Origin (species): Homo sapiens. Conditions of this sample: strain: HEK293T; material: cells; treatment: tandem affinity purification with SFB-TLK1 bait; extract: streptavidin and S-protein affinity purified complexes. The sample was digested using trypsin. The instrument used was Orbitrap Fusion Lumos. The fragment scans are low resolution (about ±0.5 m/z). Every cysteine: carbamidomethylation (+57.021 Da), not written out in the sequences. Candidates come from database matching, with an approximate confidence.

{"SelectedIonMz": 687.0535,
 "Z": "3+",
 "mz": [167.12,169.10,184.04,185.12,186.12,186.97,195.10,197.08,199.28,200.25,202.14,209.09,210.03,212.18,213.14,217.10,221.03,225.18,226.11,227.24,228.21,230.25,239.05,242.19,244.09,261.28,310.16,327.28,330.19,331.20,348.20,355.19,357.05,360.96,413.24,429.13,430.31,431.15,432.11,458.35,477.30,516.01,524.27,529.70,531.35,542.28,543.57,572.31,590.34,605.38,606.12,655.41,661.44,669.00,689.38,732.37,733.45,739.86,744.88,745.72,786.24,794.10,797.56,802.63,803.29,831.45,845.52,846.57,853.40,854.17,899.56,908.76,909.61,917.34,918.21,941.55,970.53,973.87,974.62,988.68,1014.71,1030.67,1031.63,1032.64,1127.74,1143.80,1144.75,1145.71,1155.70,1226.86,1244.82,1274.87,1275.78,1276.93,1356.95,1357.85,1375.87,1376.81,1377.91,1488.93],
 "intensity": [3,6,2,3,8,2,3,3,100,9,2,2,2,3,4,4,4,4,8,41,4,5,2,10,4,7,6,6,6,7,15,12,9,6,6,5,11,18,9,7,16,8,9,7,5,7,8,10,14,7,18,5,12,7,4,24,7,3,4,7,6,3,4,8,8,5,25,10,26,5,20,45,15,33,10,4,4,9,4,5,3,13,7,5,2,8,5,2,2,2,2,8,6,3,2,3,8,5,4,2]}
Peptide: not identified
Precursor neutral mass: 2058.139 Da